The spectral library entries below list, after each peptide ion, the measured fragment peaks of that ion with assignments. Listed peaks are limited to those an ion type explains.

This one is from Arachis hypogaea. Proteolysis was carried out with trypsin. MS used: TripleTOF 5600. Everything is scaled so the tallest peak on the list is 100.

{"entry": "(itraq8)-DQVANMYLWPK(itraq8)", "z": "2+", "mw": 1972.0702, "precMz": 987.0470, "x": [305.215, 420.238, 451.310, 548.381, 718.409, 734.451, 1126.538, 1222.615, 1239.648, 1973.086], "RelativeIntensity": [9, 16, 22, 35, 17, 9, 11, 11, 17, 100], "ion": ["intact tag", "b1", "y1", "y2", "b4", "y3", "b7", "b8-NH3", "b8", "prec"]}
Estimated confidence: 99%

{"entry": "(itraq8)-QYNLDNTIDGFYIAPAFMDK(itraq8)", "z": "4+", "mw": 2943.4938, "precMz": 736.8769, "x": [136.076, 320.124, 405.279, 433.268, 451.316, 483.184, 566.354, 596.330, 693.342, 697.375, 710.388, 823.466, 844.443, 915.483, 938.477, 1012.547, 1052.518, 1135.566, 1153.555, 1420.707], "RelativeIntensity": [73, 31, 15, 100, 49, 9, 41, 27, 9, 20, 43, 21, 21, 17, 36, 33, 12, 15, 14, 21], "ion": ["Imm-Y", "int. DGF", "a1", "b1", "y1", "int. DGFY", "y2", "b2", "b3-NH3", "y3", "b3", "b4", "y4", "y5", "b5", "y6", "b6", "b7-H2O", "b7", "b10-H2O"]}
Estimated confidence: 99%

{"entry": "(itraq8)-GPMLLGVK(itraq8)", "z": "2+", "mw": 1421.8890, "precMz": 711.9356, "x": [362.228, 451.314, 562.323, 590.331, 607.419, 675.412, 703.405, 720.489, 816.494, 873.524, 972.575, 1061.688], "RelativeIntensity": [83, 100, 23, 27, 39, 28, 51, 36, 36, 19, 39, 22], "ion": ["b1", "y1", "a3", "b3", "y3", "a4", "b4", "y4", "b5", "b6", "b7", "y7"]}
Estimated confidence: 98%

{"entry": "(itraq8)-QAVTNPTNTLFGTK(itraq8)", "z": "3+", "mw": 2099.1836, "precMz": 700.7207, "x": [305.210, 433.270, 451.310, 504.307, 552.357, 575.375, 609.394, 686.414, 756.452, 790.438, 800.442, 818.460, 1213.630, 1231.662], "RelativeIntensity": [30, 96, 32, 100, 24, 23, 52, 28, 71, 23, 27, 100, 21, 28], "ion": ["intact tag", "b1", "y1", "b2", "y2", "a3", "y3", "b4-H2O", "y4", "y12-NH3++", "b5-H2O", "b5", "b9-H2O", "b9"]}
Estimated confidence: 99%

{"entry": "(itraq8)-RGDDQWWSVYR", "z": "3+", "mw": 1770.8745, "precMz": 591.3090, "x": [136.076, 158.094, 159.090, 175.118, 305.211, 321.153, 338.180, 419.235, 437.245, 524.282, 616.326, 633.364, 710.352, 731.366, 748.386, 859.427, 876.434, 896.459, 1007.456, 1024.474, 1062.520, 1771.860], "RelativeIntensity": [43, 13, 100, 31, 15, 21, 9, 8, 8, 39, 12, 33, 31, 8, 43, 13, 14, 8, 14, 20, 8, 47], "ion": ["Imm-Y", "y1-NH3", "Imm-W", "y1", "intact tag", "y2-NH3", "y2", "y3-H2O", "y3", "y4", "b3-NH3", "b3", "y5", "b4-NH3", "b4", "b5-NH3", "b5", "y6", "y7-NH3", "y7", "b6", "prec"]}
Estimated confidence: 99%

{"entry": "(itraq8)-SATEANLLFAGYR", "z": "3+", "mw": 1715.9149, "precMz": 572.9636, "x": [136.075, 158.094, 175.117, 261.162, 276.133, 305.214, 321.156, 374.245, 378.177, 395.202, 463.279, 466.238, 546.316, 564.339, 596.285, 613.309, 693.362, 726.394, 764.401, 839.487, 850.452, 878.455, 953.520, 991.536, 1024.563], "RelativeIntensity": [12, 8, 18, 7, 7, 18, 8, 7, 11, 19, 15, 32, 23, 12, 8, 100, 51, 62, 22, 11, 11, 43, 10, 10, 7], "ion": ["Imm-Y", "y1-NH3", "y1", "int. LF", "int. FAG", "intact tag", "y2-NH3", "int. LLF", "y3-NH3", "y3", "b2", "y4", "b3-H2O", "b3", "y5-NH3", "y5", "b4", "y6", "b5", "y7", "a6", "b6", "y8", "b7", "y9"]}
Estimated confidence: 99%